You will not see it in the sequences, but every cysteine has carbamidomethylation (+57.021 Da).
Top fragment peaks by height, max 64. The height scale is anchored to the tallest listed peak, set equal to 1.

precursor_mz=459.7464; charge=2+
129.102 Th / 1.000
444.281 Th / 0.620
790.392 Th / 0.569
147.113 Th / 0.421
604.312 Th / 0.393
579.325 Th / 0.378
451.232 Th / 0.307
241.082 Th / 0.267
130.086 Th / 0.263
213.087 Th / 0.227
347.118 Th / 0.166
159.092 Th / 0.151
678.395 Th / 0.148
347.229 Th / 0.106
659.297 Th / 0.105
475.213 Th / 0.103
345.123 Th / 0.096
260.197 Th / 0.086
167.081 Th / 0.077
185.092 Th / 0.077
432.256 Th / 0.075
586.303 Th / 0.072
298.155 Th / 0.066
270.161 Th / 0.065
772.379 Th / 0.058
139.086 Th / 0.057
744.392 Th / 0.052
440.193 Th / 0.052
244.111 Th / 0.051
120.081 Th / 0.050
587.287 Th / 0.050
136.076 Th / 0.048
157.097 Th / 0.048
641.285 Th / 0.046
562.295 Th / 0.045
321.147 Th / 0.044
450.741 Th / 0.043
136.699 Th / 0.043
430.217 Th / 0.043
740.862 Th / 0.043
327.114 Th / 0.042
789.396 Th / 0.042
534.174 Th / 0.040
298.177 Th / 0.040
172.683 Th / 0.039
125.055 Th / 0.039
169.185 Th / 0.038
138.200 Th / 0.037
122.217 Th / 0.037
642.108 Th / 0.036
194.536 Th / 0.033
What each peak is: 147.113 (y1 +K); 260.197 (y2 +L); 347.229 (y3 +S); 444.281 (y4 +P); 604.312 (y5 +C); 790.392 (y6 +W); 475.213 (b3 +KWC); 659.297 (b5 +PS); 772.379 (b6 +L); 129.102 (y1-H2O); 130.086 (y1-NH3); 586.303 (y5-H2O); 587.287 (y5-NH3); 298.155 (b2-NH3); 641.285 (b5-H2O); 321.147 (b5-H2O++); 450.741 (parent-H2O++); 451.232 (parent-NH3++); 157.097 (int PS-CO); 167.081 (int PS-H2O); 185.092 (int PS); 298.177 (int PSL); 327.114 (int CPS-H2O); 345.123 (int CPS); 347.118 (int WC); 159.092 (immonium W)
Candidates:
- KWCPSLK	0.99
Chemical formula: C42H67N11O10S | Backbone bonds with an ion: 6 of 6 | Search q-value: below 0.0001 | Protein match: Chromatin-remodeling complex ATPase chain Iswi isoform X1 (LOC113508326, A0A7E5X3T9) | Position in protein: 203-209 | Protein's organism: Trichoplusia ni | Order not fixed by the main ion series: none

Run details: Species of origin: Trichoplusia ni. The sample: strain: High Five cells; material: purified recombinant human UBR4/KCMF1/CALM1 complex with copurified insect proteins; extract: HisTrap affinity and size-exclusion purification. Digest: trypsin. The peptide ions were fragmented by HCD; the mass spectrometer was Orbitrap Exploris 480.